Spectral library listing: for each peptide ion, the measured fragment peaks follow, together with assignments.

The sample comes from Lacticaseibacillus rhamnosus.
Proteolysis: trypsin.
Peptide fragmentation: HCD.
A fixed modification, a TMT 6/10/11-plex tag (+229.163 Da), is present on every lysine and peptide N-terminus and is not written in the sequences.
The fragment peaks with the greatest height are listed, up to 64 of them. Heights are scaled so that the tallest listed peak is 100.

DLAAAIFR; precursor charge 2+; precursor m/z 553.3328
112.087 11 imm R-NH3
120.081 29 imm F
122.818 5
122.826 5
122.831 9
122.842 5
122.850 4
122.857 5
143.415 4
151.644 6
151.659 4
156.026 4
158.092 18 y1-NH3
175.119 60 y1
190.097 16
190.344 8
190.355 4
191.901 6
191.915 5
191.925 12
191.946 7
228.882 7
228.895 10
230.170 22 intact tag
248.601 6
248.616 4
250.640 4
250.680 13
250.709 6
273.213 6
305.161 18 y2-NH3
322.188 9 y2
327.202 5 internal-LAAA
345.198 27 b1
403.036 4
430.287 8 a2
458.282 10 b2
486.716 4
487.260 10
487.303 5
491.304 10
491.349 8
491.433 5
510.293 5
515.760 5
529.319 18 b3
544.322 4 precursor-H2O++
577.343 6 y5
600.356 30 b4
648.382 13 y6
671.392 87 b5
761.363 14
761.468 34 y7
767.452 5
767.528 4
767.648 12
767.739 6
767.900 5
784.478 35 b6
876.491 9
877.498 9
931.529 5
947.530 40
948.531 100
Chance of being right: 99%